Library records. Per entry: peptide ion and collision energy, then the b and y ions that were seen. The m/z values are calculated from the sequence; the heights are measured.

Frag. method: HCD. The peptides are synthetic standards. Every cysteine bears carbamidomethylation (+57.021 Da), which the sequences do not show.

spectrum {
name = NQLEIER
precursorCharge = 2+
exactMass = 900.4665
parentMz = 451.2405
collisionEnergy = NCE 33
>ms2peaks
(659.372, 100) y5
(546.288, 81) y4
(175.119, 48) y1
(417.246, 45) y3
(243.109, 27) b2
(304.162, 21) y2
(356.193, 6) b3
(787.431, 4) y6
(330.190, 1) y5²⁺
}

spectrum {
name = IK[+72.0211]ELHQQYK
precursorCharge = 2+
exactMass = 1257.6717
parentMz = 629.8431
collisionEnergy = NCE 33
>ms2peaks
(945.479, 100) y7
(573.301, 95) y8²⁺
(703.352, 64) y5
(314.207, 57) b2
(443.250, 46) b3
(816.436, 44) y6
(1145.595, 36) y8
(310.176, 27) y2
(147.113, 27) y1
(566.293, 26) y4
(949.510, 20) b7
(693.393, 17) b5
(438.235, 16) y3
(821.452, 15) b6
(475.259, 12) b7²⁺
(1112.573, 7) b8
(556.334, 4) b4
(352.180, 4) y5²⁺
}

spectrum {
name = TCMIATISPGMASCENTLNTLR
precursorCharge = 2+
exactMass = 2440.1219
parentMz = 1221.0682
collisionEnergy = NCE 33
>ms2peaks
(1563.725, 100) y14
(1650.757, 78) y15
(393.126, 50) b3
(262.086, 46) b2
(1207.574, 15) y10
(506.210, 15) b4
(1763.841, 14) y16
(1278.611, 13) y11
(1935.926, 12) y18
(175.119, 12) y1
(1864.889, 10) y17
(1466.673, 10) y13
(577.247, 6) b5
(831.468, 5) y7
(503.294, 5) y4
(960.511, 5) y8
(678.295, 5) b6
(288.203, 4) y2
}

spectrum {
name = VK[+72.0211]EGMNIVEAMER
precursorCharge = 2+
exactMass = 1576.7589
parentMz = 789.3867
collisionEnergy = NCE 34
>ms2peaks
(175.119, 100) y1
(1278.582, 59) y11
(1149.539, 39) y10
(300.192, 24) b2
(961.477, 20) y8
(734.350, 16) y6
(506.239, 14) y4
(635.282, 13) y5
(847.434, 9) y7
(1092.518, 7) y9
(429.234, 7) b3
(304.162, 3) y2
(435.202, 3) y3
(486.256, 2) b4
(844.423, 2) b7
(1478.698, 1) y12
(731.339, 1) b6
}

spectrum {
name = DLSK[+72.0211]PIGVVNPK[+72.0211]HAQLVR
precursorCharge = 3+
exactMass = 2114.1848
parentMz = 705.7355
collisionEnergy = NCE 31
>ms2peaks
(800.470, 100) y14²⁺
(175.119, 72) y1
(1020.595, 39) y8
(723.426, 34) y6
(229.118, 31) b2
(695.402, 24) y12²⁺
(1134.638, 20) y9
(316.150, 20) b3
(696.890, 18) b12²⁺
(586.367, 16) y5
(1233.706, 14) y10
(666.891, 9) y11²⁺
(567.823, 9) y9²⁺
(510.801, 8) y8²⁺
(900.528, 6) y15²⁺
(751.944, 5) y13²⁺
(515.330, 5) y4
(923.542, 4) y7
(617.357, 3) y10²⁺
(516.266, 3) b4
(387.271, 3) y3
(462.275, 2) y7²⁺
(274.187, 2) y2
(1095.604, 1) b10
(1389.796, 1) y12
}